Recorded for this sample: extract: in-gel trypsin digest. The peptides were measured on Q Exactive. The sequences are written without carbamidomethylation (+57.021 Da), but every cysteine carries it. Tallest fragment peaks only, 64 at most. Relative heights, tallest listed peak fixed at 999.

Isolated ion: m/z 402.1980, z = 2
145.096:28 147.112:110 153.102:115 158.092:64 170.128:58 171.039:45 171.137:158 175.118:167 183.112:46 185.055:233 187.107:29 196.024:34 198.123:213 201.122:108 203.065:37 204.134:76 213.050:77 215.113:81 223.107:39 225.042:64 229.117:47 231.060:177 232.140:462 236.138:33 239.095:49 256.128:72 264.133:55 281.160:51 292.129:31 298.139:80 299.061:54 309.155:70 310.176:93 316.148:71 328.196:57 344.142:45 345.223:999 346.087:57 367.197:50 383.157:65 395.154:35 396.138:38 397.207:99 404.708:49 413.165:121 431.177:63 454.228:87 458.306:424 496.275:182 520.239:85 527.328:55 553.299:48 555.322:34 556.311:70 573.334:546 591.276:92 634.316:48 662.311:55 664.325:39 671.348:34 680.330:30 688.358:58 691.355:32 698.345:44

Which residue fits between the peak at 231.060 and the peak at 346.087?
Observed 115.027, residue mass 115.027, matched to asparagine (N) with deamidation.

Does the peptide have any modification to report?
Yes. What should be reported: deamidation on N2 and deamidation on N3.

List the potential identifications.
1. DN(+0.98)N(+0.98)LLGR (prob. 0.99)

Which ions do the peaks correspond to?
y1-NH3 at 158.092; y1 at 175.118; internal-N(+0.98)L-CO at 201.122; a2 at 203.065; b2-H2O at 213.050; y2-NH3 at 215.113; internal-N(+0.98)L at 229.117; b2 at 231.060; y2 at 232.140; y3-NH3 at 328.196; internal-N(+0.98)N(+0.98)L at 344.142; y3 at 345.223; b3 at 346.087; y4 at 458.306; y5-NH3 at 556.311; y5 at 573.334; y6 at 688.358